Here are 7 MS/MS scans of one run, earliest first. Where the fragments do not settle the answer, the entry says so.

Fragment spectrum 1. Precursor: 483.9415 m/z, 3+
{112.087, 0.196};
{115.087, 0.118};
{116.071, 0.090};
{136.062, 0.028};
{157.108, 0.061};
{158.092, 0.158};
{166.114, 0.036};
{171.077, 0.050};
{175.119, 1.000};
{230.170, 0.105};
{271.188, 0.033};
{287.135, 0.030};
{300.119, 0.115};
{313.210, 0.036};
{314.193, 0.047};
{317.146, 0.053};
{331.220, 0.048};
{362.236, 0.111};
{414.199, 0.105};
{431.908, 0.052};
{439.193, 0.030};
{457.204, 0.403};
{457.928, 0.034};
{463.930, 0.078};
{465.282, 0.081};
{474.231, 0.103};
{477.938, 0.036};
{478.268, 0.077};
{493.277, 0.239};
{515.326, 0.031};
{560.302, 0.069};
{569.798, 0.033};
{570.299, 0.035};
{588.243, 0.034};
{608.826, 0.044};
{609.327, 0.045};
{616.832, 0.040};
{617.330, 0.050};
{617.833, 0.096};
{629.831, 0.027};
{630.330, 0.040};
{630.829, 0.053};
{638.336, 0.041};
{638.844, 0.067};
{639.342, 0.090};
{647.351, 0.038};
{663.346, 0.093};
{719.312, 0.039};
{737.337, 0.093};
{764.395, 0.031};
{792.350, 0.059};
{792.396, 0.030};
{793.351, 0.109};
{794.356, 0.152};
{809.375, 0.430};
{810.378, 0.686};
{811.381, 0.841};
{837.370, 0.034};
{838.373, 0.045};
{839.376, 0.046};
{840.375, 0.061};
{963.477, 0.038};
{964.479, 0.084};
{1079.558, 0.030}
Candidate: [TMTpro]-ARLEETDRR [80%]; alternatively something unlisted [20%]
What each peak is: immonium R-NH3 (112.087) | y1-H2O (157.108) | y1-NH3 (158.092) | y2^2 (166.114) | y1 (175.119) | y2-H2O (313.210) | y2-NH3 (314.193) | y2 (331.220) | prec-H2O^3 (477.938) | prec-NH3^3 (478.268) | b2-NH3 (515.326) | b7^2 (560.302) | b8-NH3^2 (629.831) | b8-NH3^2 13C (630.330) | b8-NH3^2 13C2 (630.829)

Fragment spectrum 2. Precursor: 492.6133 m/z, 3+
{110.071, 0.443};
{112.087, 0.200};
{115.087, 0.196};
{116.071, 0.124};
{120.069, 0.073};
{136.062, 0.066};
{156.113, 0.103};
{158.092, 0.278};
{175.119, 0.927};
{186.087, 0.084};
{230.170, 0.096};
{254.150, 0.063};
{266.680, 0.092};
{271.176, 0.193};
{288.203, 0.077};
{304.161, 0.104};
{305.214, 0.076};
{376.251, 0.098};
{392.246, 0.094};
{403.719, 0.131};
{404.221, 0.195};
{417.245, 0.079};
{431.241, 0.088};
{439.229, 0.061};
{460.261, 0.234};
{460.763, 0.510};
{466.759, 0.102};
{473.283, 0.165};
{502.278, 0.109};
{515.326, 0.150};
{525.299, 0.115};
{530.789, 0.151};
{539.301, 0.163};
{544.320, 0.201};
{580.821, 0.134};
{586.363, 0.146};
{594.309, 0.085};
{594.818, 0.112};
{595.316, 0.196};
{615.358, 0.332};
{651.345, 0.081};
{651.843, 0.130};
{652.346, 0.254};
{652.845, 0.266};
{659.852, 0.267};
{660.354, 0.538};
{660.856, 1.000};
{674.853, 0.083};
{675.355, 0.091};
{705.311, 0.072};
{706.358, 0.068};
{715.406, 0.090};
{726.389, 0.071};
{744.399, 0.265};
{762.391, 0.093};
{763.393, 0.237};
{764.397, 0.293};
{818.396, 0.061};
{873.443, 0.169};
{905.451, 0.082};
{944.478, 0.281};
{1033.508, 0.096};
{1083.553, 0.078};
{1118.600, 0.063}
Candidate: [TMTpro]-ARAEEAAGQLR [99%]
Mods: a TMTpro tag on the N-terminus | Molecular formula: C55[13C]7H107N19[15N]2O20 | Protein match: Retinol dehydrogenase 14 (RDH14, Q9HBH5) | Residues: 78-88
What each peak is: immonium R-NH3 (112.087) | y1-NH3 (158.092) | y1 (175.119) | b2^2 (266.680) | y2-NH3 (271.176) | y2 (288.203) | tag ion (305.214) | b1 (376.251) | b5^2 (431.241) | b6^2 (466.759) | y4 (473.283) | b7^2 (502.278) | b2-NH3 (515.326) | b8^2 (530.789) | y5 (544.320) | b3-NH3 (586.363) | b9^2 (594.818) | y6 (615.358) | b4-NH3 (715.406) | y7-H2O (726.389) | y7 (744.399) | y8 (873.443) | y9 (944.478) | y10-NH3 (1083.553)

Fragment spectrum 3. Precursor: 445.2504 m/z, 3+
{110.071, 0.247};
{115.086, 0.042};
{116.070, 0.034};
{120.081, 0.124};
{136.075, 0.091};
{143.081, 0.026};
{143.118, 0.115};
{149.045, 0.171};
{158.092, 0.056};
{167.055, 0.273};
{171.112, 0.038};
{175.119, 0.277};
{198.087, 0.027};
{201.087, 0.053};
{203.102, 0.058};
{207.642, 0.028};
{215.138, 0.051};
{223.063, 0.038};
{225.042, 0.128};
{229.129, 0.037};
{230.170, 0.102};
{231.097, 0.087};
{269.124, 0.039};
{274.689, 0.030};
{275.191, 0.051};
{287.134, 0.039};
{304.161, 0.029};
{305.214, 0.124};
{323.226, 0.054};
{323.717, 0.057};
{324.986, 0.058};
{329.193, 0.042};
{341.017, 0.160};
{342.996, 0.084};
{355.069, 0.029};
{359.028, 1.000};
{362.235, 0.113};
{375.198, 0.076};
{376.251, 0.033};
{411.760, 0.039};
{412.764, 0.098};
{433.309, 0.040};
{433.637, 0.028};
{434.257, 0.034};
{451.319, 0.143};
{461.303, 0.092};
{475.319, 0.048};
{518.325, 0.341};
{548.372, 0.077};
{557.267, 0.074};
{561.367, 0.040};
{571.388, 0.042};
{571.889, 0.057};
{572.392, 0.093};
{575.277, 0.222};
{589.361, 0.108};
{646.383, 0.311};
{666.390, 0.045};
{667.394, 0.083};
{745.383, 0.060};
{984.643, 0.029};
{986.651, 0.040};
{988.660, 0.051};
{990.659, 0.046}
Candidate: [TMTpro]-GVGAGLEAAER [99%]
Mods: a TMTpro tag on the N-terminus | Molecular formula: C50[13C]7H97N15[15N]2O19 | Protein match: Huntingtin-interacting protein 1 (HIP1, O00291) | Residues: 23-33
What each peak is: y1-NH3 (158.092) | y1 (175.119) | y2-NH3 (287.134) | y2 (304.161) | tag ion (305.214) | b1 (362.235) | y3 (375.198) | a2 (433.309) | b2 (461.303) | b3 (518.325) | y5-H2O (557.267) | a4 (561.367) | y5 (575.277) | b4 (589.361) | b5 (646.383) | y7 (745.383)

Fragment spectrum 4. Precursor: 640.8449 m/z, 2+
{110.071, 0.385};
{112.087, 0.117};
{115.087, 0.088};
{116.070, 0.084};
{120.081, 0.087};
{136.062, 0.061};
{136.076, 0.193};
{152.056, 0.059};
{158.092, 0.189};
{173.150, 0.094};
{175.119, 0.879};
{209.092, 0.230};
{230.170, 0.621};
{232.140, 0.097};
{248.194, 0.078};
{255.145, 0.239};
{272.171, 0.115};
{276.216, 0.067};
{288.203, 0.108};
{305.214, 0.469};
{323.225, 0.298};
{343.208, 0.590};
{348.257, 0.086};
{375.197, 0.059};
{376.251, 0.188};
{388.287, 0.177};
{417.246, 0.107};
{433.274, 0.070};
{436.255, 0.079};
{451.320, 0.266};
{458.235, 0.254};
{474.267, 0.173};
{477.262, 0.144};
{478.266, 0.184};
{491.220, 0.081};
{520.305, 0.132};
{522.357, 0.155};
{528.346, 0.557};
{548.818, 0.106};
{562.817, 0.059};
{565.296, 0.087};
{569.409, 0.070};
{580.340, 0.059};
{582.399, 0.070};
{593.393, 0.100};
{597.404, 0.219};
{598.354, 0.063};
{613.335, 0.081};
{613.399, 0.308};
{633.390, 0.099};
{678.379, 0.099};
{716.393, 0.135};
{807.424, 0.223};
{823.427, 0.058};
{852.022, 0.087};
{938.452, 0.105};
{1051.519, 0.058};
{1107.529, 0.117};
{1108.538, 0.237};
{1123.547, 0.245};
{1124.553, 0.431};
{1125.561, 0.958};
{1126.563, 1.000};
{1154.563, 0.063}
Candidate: [TMTpro]-MELEVAER [90%]
Mods: a TMTpro tag on the N-terminus | Molecular formula: C48[13C]7H94N12[15N]2O18S | Protein match: Golgin subfamily B member 1 (GOLGB1, Q14789) | Residues: 324-331
What each peak is: immonium R-NH3 (112.087) | y1-NH3 (158.092) | y1 (175.119) | tag ion (305.214) | y3 (375.197) | b1 (436.255) | y4 (474.267) | b2 (565.296) | b3 (678.379) | y6 (716.393) | b4 (807.424)

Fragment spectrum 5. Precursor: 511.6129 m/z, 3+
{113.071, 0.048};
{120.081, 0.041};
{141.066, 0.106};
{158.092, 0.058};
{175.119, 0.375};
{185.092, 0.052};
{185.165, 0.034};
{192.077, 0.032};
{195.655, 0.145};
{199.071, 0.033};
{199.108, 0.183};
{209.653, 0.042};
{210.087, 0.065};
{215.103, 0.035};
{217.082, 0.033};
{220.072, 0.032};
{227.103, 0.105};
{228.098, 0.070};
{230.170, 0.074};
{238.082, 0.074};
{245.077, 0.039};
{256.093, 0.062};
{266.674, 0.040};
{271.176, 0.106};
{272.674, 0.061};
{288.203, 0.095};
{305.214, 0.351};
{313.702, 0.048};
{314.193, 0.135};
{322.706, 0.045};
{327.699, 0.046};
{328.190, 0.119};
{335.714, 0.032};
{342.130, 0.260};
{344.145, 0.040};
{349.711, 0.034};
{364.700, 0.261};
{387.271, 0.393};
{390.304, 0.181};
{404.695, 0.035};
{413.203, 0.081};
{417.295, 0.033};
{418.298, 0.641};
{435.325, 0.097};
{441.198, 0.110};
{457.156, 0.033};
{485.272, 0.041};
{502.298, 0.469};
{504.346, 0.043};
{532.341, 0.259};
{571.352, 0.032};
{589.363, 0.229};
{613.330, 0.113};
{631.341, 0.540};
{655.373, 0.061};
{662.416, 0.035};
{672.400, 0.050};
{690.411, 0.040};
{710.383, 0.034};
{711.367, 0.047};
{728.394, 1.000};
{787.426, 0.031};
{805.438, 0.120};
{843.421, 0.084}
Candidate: [TMTpro]-LNGTDPEDVIR [99%]
Mods: a TMTpro tag on the N-terminus | Molecular formula: C59[13C]7H110N16[15N]2O23
What each peak is: y1-NH3 (158.092) | y1 (175.119) | internal-TD-H2O (199.071) | internal-PE-CO (199.108) | internal-DV (215.103) | internal-TD (217.082) | internal-PE (227.103) | internal-ED (245.077) | y2-NH3 (271.176) | y2 (288.203) | tag ion (305.214) | internal-DPE (342.130) | internal-EDV (344.145) | y6^2 (364.700) | y3 (387.271) | a1 (390.304) | b1 (418.298) | internal-PEDV (441.198) | internal-DPED (457.156) | y4-NH3 (485.272) | y4 (502.298) | a2 (504.346) | b2 (532.341) | b3-H2O (571.352) | b3 (589.363) | y5-H2O (613.330) | y5 (631.341) | a4 (662.416) | b4-H2O (672.400) | b4 (690.411) | y6-H2O (710.383) | y6-NH3 (711.367) | y6 (728.394) | b5-H2O (787.426) | b5 (805.438) | y7 (843.421)

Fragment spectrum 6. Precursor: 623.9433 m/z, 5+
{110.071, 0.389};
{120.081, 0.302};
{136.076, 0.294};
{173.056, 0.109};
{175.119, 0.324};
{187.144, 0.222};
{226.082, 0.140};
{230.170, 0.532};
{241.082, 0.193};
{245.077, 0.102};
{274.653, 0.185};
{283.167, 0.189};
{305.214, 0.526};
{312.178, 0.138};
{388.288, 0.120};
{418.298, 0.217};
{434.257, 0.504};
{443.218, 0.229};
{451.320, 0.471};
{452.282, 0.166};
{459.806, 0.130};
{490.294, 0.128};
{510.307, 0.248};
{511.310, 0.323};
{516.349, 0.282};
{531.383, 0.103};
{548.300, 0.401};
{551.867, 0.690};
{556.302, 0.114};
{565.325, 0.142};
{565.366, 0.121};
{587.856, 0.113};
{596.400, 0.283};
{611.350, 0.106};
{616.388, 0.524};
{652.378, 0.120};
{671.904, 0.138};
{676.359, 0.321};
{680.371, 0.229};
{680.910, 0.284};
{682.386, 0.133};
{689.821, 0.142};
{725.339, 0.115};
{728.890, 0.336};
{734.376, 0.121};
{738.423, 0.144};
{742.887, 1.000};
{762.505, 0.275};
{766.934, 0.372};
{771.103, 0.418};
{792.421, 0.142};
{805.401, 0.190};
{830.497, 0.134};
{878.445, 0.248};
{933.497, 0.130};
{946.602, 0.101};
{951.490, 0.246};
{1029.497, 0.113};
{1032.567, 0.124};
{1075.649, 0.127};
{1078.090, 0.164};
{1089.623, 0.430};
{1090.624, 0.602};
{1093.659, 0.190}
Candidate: [TMTpro]-ENQEPLRSPEVGDEEALRPLTK[TMTpro] [99%]
Mods: a TMTpro tag on the N-terminus and a TMTpro tag on K22 | Molecular formula: C122[13C]14H225N33[15N]4O45 | Protein match: Nestin (NES, P48681) | Residues: 673-694
What each peak is: internal-GD (173.056) | internal-DE (245.077) | tag ion (305.214) | b1 (434.257) | y1 (451.320) | y5^2 (459.806) | y6^2 (516.349) | b2 (548.300) | y7^2 (551.867) | y8^2 (616.388) | y9-H2O^2 (671.904) | b3 (676.359) | internal-PLRSPE (680.371) | y9^2 (680.910) | b10-NH3^2 (734.376) | y10^2 (738.423) | b10^2 (742.887) | y4 (762.505) | y11^2 (766.934) | y18^3 (771.103) | b11^2 (792.421) | b4 (805.401) | b13^2 (878.445)

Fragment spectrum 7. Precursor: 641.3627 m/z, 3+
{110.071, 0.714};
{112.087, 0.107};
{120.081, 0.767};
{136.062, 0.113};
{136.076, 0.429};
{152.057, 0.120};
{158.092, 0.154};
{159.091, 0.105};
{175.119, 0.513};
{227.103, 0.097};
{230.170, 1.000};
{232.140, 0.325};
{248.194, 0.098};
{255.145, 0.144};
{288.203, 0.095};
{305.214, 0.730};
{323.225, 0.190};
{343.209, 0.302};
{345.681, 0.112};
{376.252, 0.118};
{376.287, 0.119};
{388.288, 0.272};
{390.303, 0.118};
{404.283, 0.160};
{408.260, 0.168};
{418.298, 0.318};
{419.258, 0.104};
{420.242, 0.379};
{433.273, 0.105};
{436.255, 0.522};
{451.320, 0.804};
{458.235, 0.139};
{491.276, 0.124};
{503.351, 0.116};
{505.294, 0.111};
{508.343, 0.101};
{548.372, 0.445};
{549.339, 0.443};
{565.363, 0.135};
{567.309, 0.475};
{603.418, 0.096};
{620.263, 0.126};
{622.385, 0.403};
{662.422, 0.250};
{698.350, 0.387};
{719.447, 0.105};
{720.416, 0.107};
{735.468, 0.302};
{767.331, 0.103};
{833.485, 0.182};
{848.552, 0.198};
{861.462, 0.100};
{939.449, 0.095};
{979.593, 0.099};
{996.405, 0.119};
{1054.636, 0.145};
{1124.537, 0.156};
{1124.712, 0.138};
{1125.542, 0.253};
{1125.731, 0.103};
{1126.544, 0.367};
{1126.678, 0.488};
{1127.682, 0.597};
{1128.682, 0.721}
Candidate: [TMTpro]-AEVEQVELPDGK[TMTpro] [70%]; alternatively something unlisted [30%]
What each peak is: tag ion (305.214) | b1 (376.252) | y1 (451.320) | b2 (505.294) | y2 (508.343) | y4 (720.416) | b5 (861.462)

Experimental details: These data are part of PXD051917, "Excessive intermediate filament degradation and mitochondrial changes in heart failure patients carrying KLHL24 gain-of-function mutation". The sample originates from Homo sapiens. Digestion: trypsin. These are HCD spectra acquired on Orbitrap Exploris 480.